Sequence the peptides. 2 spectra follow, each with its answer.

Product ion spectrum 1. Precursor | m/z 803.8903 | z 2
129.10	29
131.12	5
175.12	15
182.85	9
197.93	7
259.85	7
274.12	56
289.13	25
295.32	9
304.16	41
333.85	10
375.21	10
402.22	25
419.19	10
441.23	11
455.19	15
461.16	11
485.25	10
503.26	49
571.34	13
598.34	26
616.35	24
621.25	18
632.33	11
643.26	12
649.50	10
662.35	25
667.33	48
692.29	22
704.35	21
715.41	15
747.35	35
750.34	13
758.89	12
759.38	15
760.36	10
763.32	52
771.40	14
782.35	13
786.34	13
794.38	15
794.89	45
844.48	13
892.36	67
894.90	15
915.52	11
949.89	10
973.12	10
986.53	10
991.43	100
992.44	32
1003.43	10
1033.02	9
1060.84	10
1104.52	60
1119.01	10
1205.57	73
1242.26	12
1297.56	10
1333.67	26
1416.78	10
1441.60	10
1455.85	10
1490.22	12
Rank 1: IC[Carbamidomethyl]KTIVEAASDDER
P(correct): 99%
Not ruled out: none
Explained intensity: 62%; Bonds covered: 12 of 13
Explained peaks:
129.10	29	none
131.12	5	none
175.12	15	y1
182.85	9	none
197.93	7	none
259.85	7	none
274.12	56	b2
289.13	25	internal C[Carbamidomethyl]K
295.32	9	none
304.16	41	y2
333.85	10	none
375.21	10	none
402.22	25	b3
419.19	10	y3
441.23	11	none
455.19	15	none
461.16	11	none
485.25	10	b4-18
503.26	49	b4
571.34	13	none
598.34	26	b5-18
616.35	24	b5
621.25	18	y5
632.33	11	none
643.26	12	none
649.50	10	none
662.35	25	none
667.33	48	y12^2
692.29	22	y6
704.35	21	none
715.41	15	b6
747.35	35	y13^2
750.34	13	none
758.89	12	none
759.38	15	none
760.36	10	none
763.32	52	y7
771.40	14	none
782.35	13	none
786.34	13	none
794.38	15	none
794.89	45	precursor-18^2
844.48	13	none
892.36	67	y8
894.90	15	none
915.52	11	none
949.89	10	none
973.12	10	none
986.53	10	b9
991.43	100	y9
992.44	32	none
1003.43	10	none
1033.02	9	none
1060.84	10	none
1104.52	60	y10
1119.01	10	none
1205.57	73	y11
1242.26	12	none
1297.56	10	none
1333.67	26	y12
1416.78	10	none
1441.60	10	none
1455.85	10	none
1490.22	12	none

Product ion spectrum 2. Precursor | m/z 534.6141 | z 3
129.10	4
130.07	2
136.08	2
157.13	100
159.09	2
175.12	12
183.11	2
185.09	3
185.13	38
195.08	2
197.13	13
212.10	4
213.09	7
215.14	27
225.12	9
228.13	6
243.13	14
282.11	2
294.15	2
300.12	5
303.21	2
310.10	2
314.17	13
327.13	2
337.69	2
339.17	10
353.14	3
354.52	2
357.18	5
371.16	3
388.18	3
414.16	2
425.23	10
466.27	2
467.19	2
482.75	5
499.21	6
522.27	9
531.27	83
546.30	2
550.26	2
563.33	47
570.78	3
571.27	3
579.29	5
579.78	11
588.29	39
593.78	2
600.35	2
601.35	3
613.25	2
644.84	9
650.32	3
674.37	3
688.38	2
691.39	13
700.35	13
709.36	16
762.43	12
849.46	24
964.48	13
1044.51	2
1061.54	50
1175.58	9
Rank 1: AIEINPDSAQPYKR
P(correct): 99%
Not ruled out: none
Explained intensity: 92%; Bonds covered: 12 of 13
Explained peaks:
129.10	4	none
130.07	2	none
136.08	2	Y immonium
157.13	100	a2
159.09	2	none
175.12	12	y1
183.11	2	none
185.09	3	internal PD-28
185.13	38	b2
195.08	2	none
197.13	13	none
212.10	4	internal NP
213.09	7	internal PD
215.14	27	internal IE-28
225.12	9	internal IE-18
228.13	6	internal IN
243.13	14	internal IE
282.11	2	internal PDS-18
294.15	2	none
300.12	5	internal PDS
303.21	2	y2
310.10	2	none
314.17	13	b3
327.13	2	internal NPD
337.69	2	y5-17^2
339.17	10	internal EIN-18
353.14	3	none
354.52	2	none
357.18	5	internal EIN
371.16	3	internal PDSA
388.18	3	none
414.16	2	internal NPDS
425.23	10	y7^2
466.27	2	y3
467.19	2	none
482.75	5	y8^2
499.21	6	internal PDSAQ
522.27	9	y9-18^2
531.27	83	y9^2
546.30	2	y4-17
550.26	2	none
563.33	47	y4
570.78	3	none
571.27	3	none
579.29	5	y10-18^2
579.78	11	y10-17^2
588.29	39	y10^2
593.78	2	none
600.35	2	none
601.35	3	none
613.25	2	none
644.84	9	y11^2
650.32	3	none
674.37	3	y5-17
688.38	2	none
691.39	13	y5
700.35	13	y12-18^2
709.36	16	y12^2
762.43	12	y6
849.46	24	y7
964.48	13	y8
1044.51	2	y9-17
1061.54	50	y9
1175.58	9	y10

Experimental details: Sample details: run type: standard. Peptides were fragmented with HCD. No biological sample was used; the peptides were synthesised.